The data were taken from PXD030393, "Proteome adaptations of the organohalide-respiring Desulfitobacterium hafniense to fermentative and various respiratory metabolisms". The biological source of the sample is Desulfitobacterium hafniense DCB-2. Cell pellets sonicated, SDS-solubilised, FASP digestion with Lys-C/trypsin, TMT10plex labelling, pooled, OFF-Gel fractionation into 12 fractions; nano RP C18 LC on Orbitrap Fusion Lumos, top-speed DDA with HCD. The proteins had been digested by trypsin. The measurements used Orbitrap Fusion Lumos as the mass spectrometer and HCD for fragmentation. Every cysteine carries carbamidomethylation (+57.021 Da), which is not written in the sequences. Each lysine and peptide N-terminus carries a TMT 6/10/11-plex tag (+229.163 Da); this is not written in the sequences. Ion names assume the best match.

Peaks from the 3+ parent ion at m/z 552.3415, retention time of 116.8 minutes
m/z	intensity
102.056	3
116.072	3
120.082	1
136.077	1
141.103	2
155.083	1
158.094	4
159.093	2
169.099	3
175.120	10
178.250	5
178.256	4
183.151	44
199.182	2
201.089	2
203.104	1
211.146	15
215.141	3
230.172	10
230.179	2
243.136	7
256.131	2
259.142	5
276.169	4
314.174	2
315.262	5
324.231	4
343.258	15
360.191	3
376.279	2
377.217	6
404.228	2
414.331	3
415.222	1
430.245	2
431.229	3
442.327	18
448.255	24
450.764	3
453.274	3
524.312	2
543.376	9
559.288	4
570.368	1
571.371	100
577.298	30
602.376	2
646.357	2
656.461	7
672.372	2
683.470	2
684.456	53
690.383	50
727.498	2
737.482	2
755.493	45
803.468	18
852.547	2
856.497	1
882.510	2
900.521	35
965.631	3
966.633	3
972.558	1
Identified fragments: 102.056 is imm E; 141.103 is internal AP-CO; 158.094 is y1-NH3; 169.099 is internal AP; 175.120 is y1; 183.151 is internal PI-CO; 201.089 is internal EA; 203.104 is internal TT; 211.146 is internal PI; 215.141 is internal EI-CO; 230.172 is cleaved tag; 243.136 is internal EI; 259.142 is y2-NH3; 276.169 is y2; 314.174 is internal EIA; 315.262 is a1; 324.231 is internal PIL; 343.258 is b1; 360.191 is y3-NH3; 377.217 is y3; 414.331 is a2; 415.222 is internal LEAT; 430.245 is y4-H2O; 431.229 is y4-NH3; 442.327 is b2; 448.255 is y4; 450.764 is y8^2; 453.274 is internal PILE; 524.312 is internal PILEA; 543.376 is a3; 559.288 is y5-H2O; 571.371 is b3; 577.298 is y5; 656.461 is a4; 672.372 is y6-H2O; 684.456 is b4; 690.383 is y6; 727.498 is a5; 737.482 is b5-H2O; 755.493 is b5; 803.468 is y7; 852.547 is b6; 882.510 is y8-H2O; 900.521 is y8; 965.631 is b7; 966.633 is b7+i
Top hit: LVEIAPILEATTR
ID confidence: 99%
Calculated mass: 1653.9868 Da | Precursor mass error: +9.6 ppm | Bond coverage: 12 of 12 | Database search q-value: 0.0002 | Source protein: ATP phosphoribosyltransferase (hisG, B8FP18) | Taxon: Desulfitobacterium hafniense | Order taken from the database: none